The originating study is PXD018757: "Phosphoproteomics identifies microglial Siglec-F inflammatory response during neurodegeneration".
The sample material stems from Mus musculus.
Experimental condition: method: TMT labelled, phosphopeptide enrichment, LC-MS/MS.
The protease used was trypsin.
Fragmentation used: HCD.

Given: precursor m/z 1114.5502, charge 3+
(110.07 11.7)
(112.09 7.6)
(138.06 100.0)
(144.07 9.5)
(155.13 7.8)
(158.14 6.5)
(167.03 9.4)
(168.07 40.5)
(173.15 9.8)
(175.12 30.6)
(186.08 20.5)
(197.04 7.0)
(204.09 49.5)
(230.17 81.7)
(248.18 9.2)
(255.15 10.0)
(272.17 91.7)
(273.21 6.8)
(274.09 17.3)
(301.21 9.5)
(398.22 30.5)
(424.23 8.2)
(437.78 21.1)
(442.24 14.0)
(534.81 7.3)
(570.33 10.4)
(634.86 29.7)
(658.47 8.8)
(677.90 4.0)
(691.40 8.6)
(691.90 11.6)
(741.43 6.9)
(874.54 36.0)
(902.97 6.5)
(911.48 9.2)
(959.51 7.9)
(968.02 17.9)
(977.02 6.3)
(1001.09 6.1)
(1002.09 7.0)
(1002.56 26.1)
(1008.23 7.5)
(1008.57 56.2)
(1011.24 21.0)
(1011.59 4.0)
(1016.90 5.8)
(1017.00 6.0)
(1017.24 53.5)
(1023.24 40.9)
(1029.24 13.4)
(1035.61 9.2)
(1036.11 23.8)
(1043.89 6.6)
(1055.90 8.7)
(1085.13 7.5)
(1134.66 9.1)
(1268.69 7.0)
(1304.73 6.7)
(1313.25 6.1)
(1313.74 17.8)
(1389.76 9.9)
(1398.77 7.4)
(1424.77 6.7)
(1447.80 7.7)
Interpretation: [+229.1629]-AK[+229.1629]TDHGAEIVYK[+229.1629]S[+79.9663]PVVS[+79.9663]GDTS[+79.9663]PR 90%
Elemental formula: C128[13C]12H231N33[15N]3O51P3; Theoretical neutral mass: 3340.6115 Da; Precursor mass error: +5.2 ppm; Matched intensity: 36%; Cleavages seen: 10 of 22; Precursor neutral mass: 3340.629 Da; Order not shown by the fragments: T3-D4, H5-G6, V10-K12, S13-S21
Peaks accounted for: {"175.12": "y1 +R", "272.17": "y2 +P", "301.21": "b1 +[+229.1629]-A", "658.47": "b2 +K[+229.1629]", "874.54": "b4 +TD", "437.78": "b4++", "534.81": "b6++ +HG", "570.33": "b7++ +A", "1268.69": "b8 +E", "634.86": "b8++", "691.40": "b9++ +I", "1001.09": "b12++ +VYK[+229.1629]", "255.15": "y2-NH3", "442.24": "y4-H3PO4", "1035.61": "b13-H3PO4++", "273.21": "a1", "110.07": "imm(H)", "112.09": "imm(R-NH3)", "230.17": "whole tag", "691.90": "b9++ M+1"}